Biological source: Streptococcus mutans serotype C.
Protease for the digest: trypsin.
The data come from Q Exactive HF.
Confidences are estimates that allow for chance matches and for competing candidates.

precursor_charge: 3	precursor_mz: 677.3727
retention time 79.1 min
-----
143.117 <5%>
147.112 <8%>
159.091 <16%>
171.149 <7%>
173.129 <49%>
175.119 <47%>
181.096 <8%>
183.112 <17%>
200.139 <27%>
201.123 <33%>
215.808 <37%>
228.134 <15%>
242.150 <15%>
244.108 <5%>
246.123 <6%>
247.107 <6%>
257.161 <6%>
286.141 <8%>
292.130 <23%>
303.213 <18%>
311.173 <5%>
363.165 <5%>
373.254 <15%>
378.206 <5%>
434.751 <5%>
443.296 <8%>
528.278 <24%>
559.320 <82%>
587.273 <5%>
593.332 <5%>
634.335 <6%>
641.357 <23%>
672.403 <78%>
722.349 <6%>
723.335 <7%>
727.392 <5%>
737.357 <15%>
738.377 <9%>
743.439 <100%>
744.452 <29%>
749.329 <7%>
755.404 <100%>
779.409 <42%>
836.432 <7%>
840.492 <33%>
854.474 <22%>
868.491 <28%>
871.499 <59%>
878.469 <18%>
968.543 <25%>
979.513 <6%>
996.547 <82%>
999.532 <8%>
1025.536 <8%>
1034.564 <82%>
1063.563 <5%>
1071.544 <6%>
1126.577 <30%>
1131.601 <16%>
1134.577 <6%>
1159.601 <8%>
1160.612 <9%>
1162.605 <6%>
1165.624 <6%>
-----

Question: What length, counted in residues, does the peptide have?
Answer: The peptide has 17 residues.

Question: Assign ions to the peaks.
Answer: {"b6": 755.404, "y7": 743.439, "y5": 559.320, "y9": 1034.564, "b8": 996.547, "y6": 672.403, "y8": 871.499, "y1": 175.119, "a7": 840.492, "b7": 868.491, "internal IN-CO": 200.139, "b4": 528.278, "b5": 641.357, "internal QY": 292.130, "y8-NH3": 854.474, "internal LQ": 242.150, "internal IN": 228.134, "y3": 373.254, "b9 13C": 1160.612, "b6-NH3": 738.377, "internal GEV": 286.141, "b9": 1159.601, "y2-NH3": 257.161, "b8-NH3": 979.513, "internal YQA": 363.165, "b6++": 378.206, "b7++": 434.751, "b12-H2O++": 727.392}

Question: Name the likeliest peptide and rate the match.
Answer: LREEINLQYQALGEVVR (0.99)

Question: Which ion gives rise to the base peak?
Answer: The m/z 755.404 peak is b6, meaning the first 6 residues (LREEIN), charge 1+.

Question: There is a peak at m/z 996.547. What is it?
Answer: That peak, m/z 996.547, is b8: the first 8 residues (LREEINLQ), charge 1+.